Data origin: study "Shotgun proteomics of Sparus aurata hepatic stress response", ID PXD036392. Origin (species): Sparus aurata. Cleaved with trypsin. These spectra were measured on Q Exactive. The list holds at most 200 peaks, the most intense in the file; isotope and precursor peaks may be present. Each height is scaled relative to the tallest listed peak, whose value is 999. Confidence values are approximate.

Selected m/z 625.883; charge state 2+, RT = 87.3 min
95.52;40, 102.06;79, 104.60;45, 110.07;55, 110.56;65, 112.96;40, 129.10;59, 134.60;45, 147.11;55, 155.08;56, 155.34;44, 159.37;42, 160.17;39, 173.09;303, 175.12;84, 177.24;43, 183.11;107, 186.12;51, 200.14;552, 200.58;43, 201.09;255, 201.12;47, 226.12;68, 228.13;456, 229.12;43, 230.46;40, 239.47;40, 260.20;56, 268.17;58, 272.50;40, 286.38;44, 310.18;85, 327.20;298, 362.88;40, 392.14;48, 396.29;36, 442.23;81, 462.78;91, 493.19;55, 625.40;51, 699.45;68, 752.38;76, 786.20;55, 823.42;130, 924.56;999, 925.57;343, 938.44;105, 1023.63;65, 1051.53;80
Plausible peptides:
1. NLVPQQALVLR, probability 90%
Mods: none
Chemical formula: C56H99N17O15
Monoisotopic mass: 1249.7507 Da
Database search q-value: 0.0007
Organism: Sparus aurata
Neutral mass: 1249.751 Da
Stretches of unproven order: N1-L2, P4-Q5, Q6-L10
Identified fragments: 924.56 y8, 200.14 a2, 228.13 b2, 925.57 y8 isotope, 327.20 b3, 462.78 y8 2+, 310.18 b3-NH3, 175.12 y1, 226.12 PQ internal, 699.45 y6, 1023.63 y9
Further peaks fit a co-eluting peptide: AELDATFEDLK [z=2] - 147.11 y1, 201.09 b2, 260.20 y2, 752.38 y6, 823.42 y7, 938.44 y8, 1051.53 y9